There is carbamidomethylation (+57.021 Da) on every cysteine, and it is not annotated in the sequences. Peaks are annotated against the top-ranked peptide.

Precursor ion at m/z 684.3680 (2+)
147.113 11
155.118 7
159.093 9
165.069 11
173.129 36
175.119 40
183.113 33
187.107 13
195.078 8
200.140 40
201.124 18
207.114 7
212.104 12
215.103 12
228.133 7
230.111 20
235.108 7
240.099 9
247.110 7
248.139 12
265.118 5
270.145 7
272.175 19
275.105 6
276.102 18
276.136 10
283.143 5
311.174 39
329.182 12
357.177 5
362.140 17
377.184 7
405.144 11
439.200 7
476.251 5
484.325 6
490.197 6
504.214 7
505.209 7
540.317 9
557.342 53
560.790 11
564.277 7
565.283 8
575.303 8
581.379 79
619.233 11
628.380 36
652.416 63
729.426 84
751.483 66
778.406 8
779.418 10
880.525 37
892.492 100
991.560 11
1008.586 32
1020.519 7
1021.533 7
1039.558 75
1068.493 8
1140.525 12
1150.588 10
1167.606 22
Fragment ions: 892.492 = y8, 729.426 = y7, 1039.558 = y9, 557.342 = y5, 175.119 = y1, 311.174 = b3-H2O, 173.129 = a2, 628.380 = y6, 183.113 = b2-H2O, 1167.606 = y10, 201.124 = b2, 329.182 = b3, 248.139 = int QF-CO, 276.136 = int QF, 1150.588 = y10-NH3, 540.317 = y5-NH3, 575.303 = y10-H2O^2, 377.184 = int TQF, 270.145 = int TAP, 439.200 = int QFY, 247.110 = int YT-H2O, 265.118 = int YT, 476.251 = b4
Candidates, best first: {"VTQFYTAPTAIR": "99%"}
Modifications: none | Calculated monoisotopic mass: 1366.7245 Da | Precursor mass error: -2.2 ppm | Intensity explained: 49% | Bond coverage: 7 of 11 | Protein: acetate--CoA ligase (101746722, A0A8R2GA21) | Position in protein: 372-383 | Measured neutral mass: 1366.721 Da
Likely co-fragmented peptide: DVM(ox)QEVAPPIVR, 2+, precursor 685.36. Ions: 215.103 = b2, 362.140 = b3, 484.325 = y4, 490.197 = b4, 581.379 = y5, 652.416 = y6, 751.483 = y7, 880.525 = y8, 1008.586 = y9

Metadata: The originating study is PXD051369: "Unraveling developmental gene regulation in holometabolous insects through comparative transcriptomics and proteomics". The sample material stems from Bombyx mori. Sample details: material: whole animal; time: pupa, day 3 post-pupation; stage: pupa. The protease used was trypsin. Fragmentation was carried out by HCD, with Orbitrap Exploris 480 as the instrument.